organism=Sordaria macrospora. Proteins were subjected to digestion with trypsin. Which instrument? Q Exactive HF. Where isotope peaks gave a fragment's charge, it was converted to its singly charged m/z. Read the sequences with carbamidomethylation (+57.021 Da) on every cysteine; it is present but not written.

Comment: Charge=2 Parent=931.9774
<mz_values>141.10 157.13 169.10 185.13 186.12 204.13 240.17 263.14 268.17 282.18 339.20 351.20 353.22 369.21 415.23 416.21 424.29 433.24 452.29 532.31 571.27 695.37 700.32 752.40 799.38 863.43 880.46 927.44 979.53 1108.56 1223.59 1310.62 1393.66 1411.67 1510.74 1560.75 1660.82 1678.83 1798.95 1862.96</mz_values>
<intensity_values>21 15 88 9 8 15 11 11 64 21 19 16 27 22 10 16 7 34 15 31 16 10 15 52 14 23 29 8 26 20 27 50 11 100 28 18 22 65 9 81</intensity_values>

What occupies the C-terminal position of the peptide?
Lysine, symbol K.

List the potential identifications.
ALPAVTSDEVQGYVQTGK
P(correct): 99%
Could also be: n/a

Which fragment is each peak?
141.10 internal PA-CO | 157.13 a2+ | 169.10 internal PA | 185.13 b2+ | 186.12 y2-H2O+ | 204.13 y2+ | 263.14 internal YV | 268.17 internal PAV | 282.18 b3+ | 353.22 b4+ | 369.21 internal PAVT | 415.23 y4-H2O+ | 416.21 y4-NH3+ | 424.29 a5+ | 433.24 y4+ | 452.29 b5+ | 532.31 y5+ | 571.27 internal PAVTSD | 695.37 y6+ | 752.40 y7+ | 863.43 y8-NH3+ | 880.46 y8+ | 979.53 y9+ | 1108.56 y10+ | 1223.59 y11+ | 1310.62 y12+ | 1393.66 y13-H2O+ | 1411.67 y13+ | 1510.74 y14+ | 1660.82 y16-H2O+ | 1678.83 y16+ | 1862.96 parent+